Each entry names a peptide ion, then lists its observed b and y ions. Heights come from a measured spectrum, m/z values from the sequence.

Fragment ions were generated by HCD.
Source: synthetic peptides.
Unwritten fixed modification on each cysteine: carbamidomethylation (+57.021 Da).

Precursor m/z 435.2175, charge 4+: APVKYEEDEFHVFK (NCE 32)
[147.113,577] y1
[169.097,192] b2
[197.128,333] y3^2
[265.658,371] y4^2
[268.166,64] b3
[294.181,999] y2
[339.192,448] y5^2
[393.250,615] y3
[396.261,13] b4
[403.713,77] y6^2
[449.207,64] b11^3
[461.227,179] y7^2
[482.230,38] b12^3
[490.902,397] y11^3
[523.924,282] y12^3
[525.748,141] y8^2
[530.309,512] y4
[556.275,256] y13^3
[590.269,128] y9^2
[671.801,435] y10^2
[673.307,51] b11^2
[677.377,320] y5
[735.849,333] y11^2
[785.383,90] y12^2
[806.420,192] y6
[921.446,243] y7
[1050.489,346] y8
[1179.532,192] y9
[1342.595,154] y10

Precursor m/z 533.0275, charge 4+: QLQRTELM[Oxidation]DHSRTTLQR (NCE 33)
[175.119,143] y1
[242.150,61] b2
[303.178,20] y2
[333.521,143] y8^3
[371.863,41] y9^3
[420.875,41] y10^3
[431.249,143] y7^2
[458.570,184] y11^3
[499.778,999] y8^2
[508.763,163] b8^2
[535.267,41] y13^3
[557.292,550] y9^2
[587.300,163] y14^3
[618.357,41] y5
[629.987,816] y15^3
[630.809,387] y10^2
[652.330,20] b16^3
[667.681,326] y16^3
[687.351,265] y11^2
[751.873,61] y12^2
[756.400,41] b6
[802.396,20] y13^2
[857.420,20] b14^2

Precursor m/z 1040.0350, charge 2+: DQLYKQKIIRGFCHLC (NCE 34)
[179.048,60] y1
[244.093,999] b2
[292.133,40] y2
[357.177,480] b3
[429.191,120] y3
[520.240,50] b4
[589.222,50] y4
[716.371,60] y11^2
[736.291,10] y5
[745.928,10] b12^2
[776.394,90] b6
[780.419,90] y12^2
[793.312,60] y6
[825.943,20] b13^2
[861.950,90] y13^2
[894.472,180] b14^2
[904.489,30] b7
[918.492,60] y14^2
[949.413,130] y7
[951.014,160] b15^2
[982.521,80] y15^2
[1017.573,30] b8
[1062.497,160] y8
[1130.657,20] b9
[1175.581,200] y9
[1303.676,250] y10
[1431.735,290] y11
[1490.848,30] b12
[1559.830,230] y12
[1722.893,80] y13

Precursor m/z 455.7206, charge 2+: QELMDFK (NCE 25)
[147.113,160] y1
[258.108,90] b2
[294.181,999] y2
[327.170,170] y5^2
[371.193,40] b3
[409.208,549] y3
[540.249,509] y4
[617.260,40] b5
[653.333,380] y5
[782.375,50] y6